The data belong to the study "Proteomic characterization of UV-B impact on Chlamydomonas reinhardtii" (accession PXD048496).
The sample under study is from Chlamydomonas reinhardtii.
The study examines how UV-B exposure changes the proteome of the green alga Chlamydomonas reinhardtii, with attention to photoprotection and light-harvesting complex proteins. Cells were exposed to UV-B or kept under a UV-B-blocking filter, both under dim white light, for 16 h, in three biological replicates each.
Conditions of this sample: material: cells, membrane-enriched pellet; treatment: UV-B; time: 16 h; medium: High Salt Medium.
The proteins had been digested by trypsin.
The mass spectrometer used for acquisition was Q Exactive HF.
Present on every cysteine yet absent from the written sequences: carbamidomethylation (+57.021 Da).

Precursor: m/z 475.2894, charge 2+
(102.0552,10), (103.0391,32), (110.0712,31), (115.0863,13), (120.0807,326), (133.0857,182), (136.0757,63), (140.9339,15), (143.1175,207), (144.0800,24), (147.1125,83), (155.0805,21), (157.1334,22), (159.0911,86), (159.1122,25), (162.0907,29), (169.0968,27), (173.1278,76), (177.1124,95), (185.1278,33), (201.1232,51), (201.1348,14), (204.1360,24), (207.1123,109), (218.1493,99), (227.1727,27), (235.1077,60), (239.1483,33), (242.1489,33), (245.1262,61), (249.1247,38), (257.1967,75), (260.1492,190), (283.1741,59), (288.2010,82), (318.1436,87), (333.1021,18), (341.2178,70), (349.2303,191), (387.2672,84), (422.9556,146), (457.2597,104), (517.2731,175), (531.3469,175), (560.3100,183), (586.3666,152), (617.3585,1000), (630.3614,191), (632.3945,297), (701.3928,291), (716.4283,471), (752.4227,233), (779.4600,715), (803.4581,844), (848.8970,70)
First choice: AVFTSLLAK
Certainty: probable
Theoretical neutral mass: 948.5644 Da
Precursor mass error: -0.2 ppm
Backbone bonds with an ion: 5 of 8
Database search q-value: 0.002
From protein: Uncharacterized protein (CHLRE_03g207700v5, A8IX41)
Protein positions: 346-354
Protein's organism: Chlamydomonas reinhardtii
Neutral mass: 948.564 Da
Order taken from the database: A1-V2, S5-L7
Interpreted peaks:
147.1125 → y1
218.1493 → y2
531.3469 → y5
632.3945 → y6
779.4600 → y7
803.4581 → b8
201.1232 → y2-NH3
143.1175 → a2
120.0807 → imm F